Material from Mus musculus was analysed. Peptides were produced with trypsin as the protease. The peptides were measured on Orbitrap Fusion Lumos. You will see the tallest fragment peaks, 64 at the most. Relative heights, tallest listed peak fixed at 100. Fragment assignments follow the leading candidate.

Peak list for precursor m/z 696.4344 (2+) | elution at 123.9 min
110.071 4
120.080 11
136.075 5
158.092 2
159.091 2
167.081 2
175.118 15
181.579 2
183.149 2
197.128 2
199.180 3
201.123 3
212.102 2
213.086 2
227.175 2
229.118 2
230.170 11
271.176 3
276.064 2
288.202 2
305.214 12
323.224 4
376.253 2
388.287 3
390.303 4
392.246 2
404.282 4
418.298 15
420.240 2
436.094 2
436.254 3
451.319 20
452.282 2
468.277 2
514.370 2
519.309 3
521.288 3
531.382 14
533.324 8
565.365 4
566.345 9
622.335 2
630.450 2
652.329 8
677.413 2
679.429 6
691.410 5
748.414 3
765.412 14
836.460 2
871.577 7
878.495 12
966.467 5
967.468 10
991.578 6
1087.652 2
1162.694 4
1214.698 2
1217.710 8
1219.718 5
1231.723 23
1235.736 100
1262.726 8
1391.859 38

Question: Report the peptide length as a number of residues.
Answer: The peptide has 9 residues.

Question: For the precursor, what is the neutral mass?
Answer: The calculation (m/z − 1.00728) × 2 returns 1390.854 Da.

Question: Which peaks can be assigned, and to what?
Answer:
1391.86  precursor
175.12  y1
765.41  b4
305.21  whole tag
878.50  b5
652.33  b3
871.58  y7
991.58  b6
521.29  b2
271.18  y2-NH3
392.25  b1
158.09  y1-NH3
514.37  y4
288.20  y2

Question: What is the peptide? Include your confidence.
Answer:
1. (+304.21)-SEMLLLLLR: 0.99

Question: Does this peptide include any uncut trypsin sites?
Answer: The peptide contains none.

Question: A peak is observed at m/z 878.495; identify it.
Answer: m/z 878.495 corresponds to b5, i.e. the first 5 residues (SEMLL), charge 1+.

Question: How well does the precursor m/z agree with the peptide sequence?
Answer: theoretical_mz=696.4344; error=0.0 ppm.

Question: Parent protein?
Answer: Integrator complex subunit 10 (Ints10, Q8K2A7), residues 129 to 137.